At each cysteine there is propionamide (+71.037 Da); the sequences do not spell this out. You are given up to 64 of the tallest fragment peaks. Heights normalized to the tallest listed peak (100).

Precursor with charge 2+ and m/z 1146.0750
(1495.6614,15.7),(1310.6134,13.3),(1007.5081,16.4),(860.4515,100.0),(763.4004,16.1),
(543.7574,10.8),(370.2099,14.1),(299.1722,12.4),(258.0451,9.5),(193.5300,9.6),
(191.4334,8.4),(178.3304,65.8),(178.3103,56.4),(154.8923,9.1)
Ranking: {"LANALQNAGESQSFPPYNIEK": "90%"}
Mods: none | Calculated monoisotopic mass: 2290.1230 Da | Explained intensity: 40% | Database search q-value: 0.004
Peak assignments:
b3	299.1722
b4	370.2099
y6	763.4004
y7	860.4515

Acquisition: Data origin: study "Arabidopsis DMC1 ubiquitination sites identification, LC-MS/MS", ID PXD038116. Sample details: organism: Arabidopsis thaliana; material: recombinant DMC1 protein purified from Escherichia coli; treatment: in vitro ubiquitination assay. Enzyme used for proteolysis: trypsin. The instrument used was Orbitrap Fusion Lumos.